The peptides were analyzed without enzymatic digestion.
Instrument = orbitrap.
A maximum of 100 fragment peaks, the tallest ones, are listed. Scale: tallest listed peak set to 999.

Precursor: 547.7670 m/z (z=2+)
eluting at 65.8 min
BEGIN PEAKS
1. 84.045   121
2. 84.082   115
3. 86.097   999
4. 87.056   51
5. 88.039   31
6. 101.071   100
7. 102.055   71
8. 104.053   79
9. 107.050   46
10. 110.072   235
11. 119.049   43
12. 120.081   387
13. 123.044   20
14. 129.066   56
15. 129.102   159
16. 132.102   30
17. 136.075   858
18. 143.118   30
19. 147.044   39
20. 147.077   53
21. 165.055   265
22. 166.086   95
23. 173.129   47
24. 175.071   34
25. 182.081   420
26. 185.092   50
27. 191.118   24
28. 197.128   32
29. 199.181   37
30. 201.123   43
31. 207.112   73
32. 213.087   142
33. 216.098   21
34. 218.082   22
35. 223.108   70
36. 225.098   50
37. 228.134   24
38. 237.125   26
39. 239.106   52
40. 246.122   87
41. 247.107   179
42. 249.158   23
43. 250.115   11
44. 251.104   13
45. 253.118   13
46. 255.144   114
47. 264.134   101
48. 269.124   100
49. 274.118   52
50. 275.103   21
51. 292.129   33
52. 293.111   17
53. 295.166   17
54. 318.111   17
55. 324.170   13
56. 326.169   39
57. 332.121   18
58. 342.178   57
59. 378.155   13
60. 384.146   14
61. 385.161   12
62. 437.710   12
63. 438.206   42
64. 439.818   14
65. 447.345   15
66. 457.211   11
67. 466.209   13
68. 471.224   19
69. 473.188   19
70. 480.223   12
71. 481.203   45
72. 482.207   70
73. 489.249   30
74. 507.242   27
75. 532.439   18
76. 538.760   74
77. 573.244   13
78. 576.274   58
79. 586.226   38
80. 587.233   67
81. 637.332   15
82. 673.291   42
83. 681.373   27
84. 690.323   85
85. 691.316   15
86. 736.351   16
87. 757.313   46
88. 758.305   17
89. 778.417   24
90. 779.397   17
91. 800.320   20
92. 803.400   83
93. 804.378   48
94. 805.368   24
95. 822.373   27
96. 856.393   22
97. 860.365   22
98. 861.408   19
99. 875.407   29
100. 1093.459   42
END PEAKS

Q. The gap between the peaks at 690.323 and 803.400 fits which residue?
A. The gap is 113.077, which matches leucine or isoleucine (L/I), residue mass 113.084.

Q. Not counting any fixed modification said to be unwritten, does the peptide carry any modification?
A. No modifications to list.

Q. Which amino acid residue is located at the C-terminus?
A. Valine (V)

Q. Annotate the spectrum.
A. y2 (255.14), y3 (342.18), y4 (489.25), y5 (576.27), y6 (690.32), y7 (803.40), b2 (292.13), y3-H2O (324.17), y6-NH3 (673.29), b2-H2O (274.12), b2-NH3 (275.10), b7-H2O (822.37), b8-H2O++ (480.22), a1 (101.07), a2 (264.13), parent-H2O++ (538.76), int(SH) (225.10), int(LN) (228.13), imm. Q-NH3 (84.05), imm. L/I (86.10), imm. N (87.06), imm. H (110.07), imm. F (120.08), imm. Y (136.08)

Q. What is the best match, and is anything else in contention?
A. QYLNSFSHV (99%)